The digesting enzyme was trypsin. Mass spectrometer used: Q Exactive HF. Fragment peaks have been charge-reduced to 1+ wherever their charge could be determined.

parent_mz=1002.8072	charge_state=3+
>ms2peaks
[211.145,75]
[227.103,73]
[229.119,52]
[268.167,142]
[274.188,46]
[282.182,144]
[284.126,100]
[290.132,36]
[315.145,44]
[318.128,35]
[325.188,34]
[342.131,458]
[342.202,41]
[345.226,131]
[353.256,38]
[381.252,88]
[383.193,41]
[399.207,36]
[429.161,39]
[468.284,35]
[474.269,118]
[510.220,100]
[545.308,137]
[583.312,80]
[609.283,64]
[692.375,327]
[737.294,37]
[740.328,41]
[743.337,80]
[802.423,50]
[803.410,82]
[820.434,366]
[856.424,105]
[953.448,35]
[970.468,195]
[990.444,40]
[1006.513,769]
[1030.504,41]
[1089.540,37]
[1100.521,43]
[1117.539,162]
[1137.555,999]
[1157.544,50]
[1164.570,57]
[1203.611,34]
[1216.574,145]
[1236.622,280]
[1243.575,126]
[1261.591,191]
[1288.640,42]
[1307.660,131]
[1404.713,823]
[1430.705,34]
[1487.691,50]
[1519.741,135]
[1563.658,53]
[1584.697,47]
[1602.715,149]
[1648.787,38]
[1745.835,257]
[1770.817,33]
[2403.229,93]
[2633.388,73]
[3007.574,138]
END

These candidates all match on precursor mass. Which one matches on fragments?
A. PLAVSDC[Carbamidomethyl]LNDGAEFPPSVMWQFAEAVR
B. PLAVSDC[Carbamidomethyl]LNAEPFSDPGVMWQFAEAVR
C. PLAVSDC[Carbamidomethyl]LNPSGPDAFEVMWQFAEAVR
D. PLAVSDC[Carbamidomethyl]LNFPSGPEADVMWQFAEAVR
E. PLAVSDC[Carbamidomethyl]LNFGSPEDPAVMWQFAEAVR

Result: E, PLAVSDC[Carbamidomethyl]LNFGSPEDPAVMWQFAEAVR. Matched b and y ions: 18 for A, 18 for B, 18 for C, 20 for D and 27 for E.

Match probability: 99%
Marked peaks: 211.145 [b2], 227.103 [int PE], 268.167 [int PAV], 274.188 [y2], 282.182 [b3], 284.126 [int DPA], 290.132 [int MW-28], 315.145 [int WQ], 318.128 [int MW], 342.131 [int PED], 345.226 [y3], 353.256 [a4], 381.252 [b4], 383.193 [int DPAV], 399.207 [int PAVM], 429.161 [int SPED], 468.284 [b5], 474.269 [y4], 510.220 [int PEDPA], 545.308 [y5], 583.312 [b6], 692.375 [y6], 743.337 [b7], 802.423 [y7-18], 803.410 [y7-17], 820.434 [y7], 856.424 [b8], 953.448 [b9-17], 970.468 [b9], 1006.513 [y8], 1089.540 [a10], 1100.521 [b10-17], 1117.539 [b10], 1137.555 [y9], 1157.544 [b11-17], 1236.622 [y10], 1243.575 [b12-18], 1261.591 [b12], 1307.660 [y11], 1404.713 [y12], 1487.691 [b14], 1519.741 [y13], 1584.697 [b15-18], 1602.715 [b15], 1648.787 [y14], 1745.835 [y15], 1770.817 [b17]